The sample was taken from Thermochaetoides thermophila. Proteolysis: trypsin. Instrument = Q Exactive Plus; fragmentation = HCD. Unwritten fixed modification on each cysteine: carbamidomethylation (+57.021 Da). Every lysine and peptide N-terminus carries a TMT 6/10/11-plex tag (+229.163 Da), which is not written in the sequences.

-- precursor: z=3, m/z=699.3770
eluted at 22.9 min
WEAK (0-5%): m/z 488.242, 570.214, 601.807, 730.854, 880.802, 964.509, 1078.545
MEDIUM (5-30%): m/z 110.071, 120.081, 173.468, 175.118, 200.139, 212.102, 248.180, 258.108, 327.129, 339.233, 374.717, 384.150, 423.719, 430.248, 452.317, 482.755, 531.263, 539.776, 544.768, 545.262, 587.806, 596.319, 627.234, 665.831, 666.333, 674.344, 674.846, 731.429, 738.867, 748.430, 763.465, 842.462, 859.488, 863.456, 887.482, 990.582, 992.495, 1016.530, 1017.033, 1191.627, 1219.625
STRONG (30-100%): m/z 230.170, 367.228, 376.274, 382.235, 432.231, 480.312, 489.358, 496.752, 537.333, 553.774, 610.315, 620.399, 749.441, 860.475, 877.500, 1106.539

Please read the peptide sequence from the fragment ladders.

The precursor ion at m/z 699.3770 carries charge 3+, so its neutral mass is 2095.109 Da.

For the y series, read from the C-terminus and start from water plus a proton (19.018):
y1 376.274: +357.256 = K(+229.16)
y2 489.358: +113.084 = L/I
y3 620.399: +131.041 = M
y4 749.441: +129.042 = E
y5 877.500: +128.059 = Q
y6 990.582: +113.082 = L/I
From the last y ion up to MH+: 1105.53 = an open gap

The b ladder begins at 1.007 (a proton) and is read from the N-terminus:
b1 367.228: +366.221 = H with the terminal +229.16
b2 480.312: +113.084 = L/I
b3 537.333: +57.021 = G
b5 748.430: +211.097 = maybe N + P; order not shown
b6 863.456: +115.026 = D
b7 992.495: +129.039 = E
b8 1106.539: +114.044 = N
b9 1219.625: +113.086 = L/I

Together the steps give HLG<gap 211.097>DENLQEMLK, with each open stretch written as its mass. Leu and Ile weigh the same, so both are written L.

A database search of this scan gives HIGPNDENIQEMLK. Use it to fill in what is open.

211.097: PN, 211.096 by calculation
Calculated mass 2095.114 Da; observed 2095.109 Da.

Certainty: confident
Assigned peaks: imm H 110.071; internal-PN 212.102; cleaved tag 230.170; internal-QE 258.108; internal-PND 327.129; a1 339.233; b1 367.228; b5++ 374.717; y1 376.274; internal-GPND 384.150; b6-NH3++ 423.719; y5-H2O++ 430.248; b6++ 432.231; a2 452.317; b2 480.312; b7-NH3++ 488.242; y2 489.358; b7++ 496.752; b3 537.333; b8-H2O++ 544.768; b8-NH3++ 545.262; b8++ 553.774; internal-PNDEN 570.214; b9-NH3++ 601.807; b9++ 610.315; y3 620.399; b10-NH3++ 665.831; y9-NH3++ 666.333; b10++ 674.344; y9++ 674.846; y4-H2O 731.429; b11++ 738.867; b5 748.430; y4 749.441; y5-H2O 859.488; y5-NH3 860.475; b6 863.456; y5 877.500; a7 964.509; y6 990.582; b7 992.495; a8 1078.545; b8 1106.539; a9 1191.627; b9 1219.625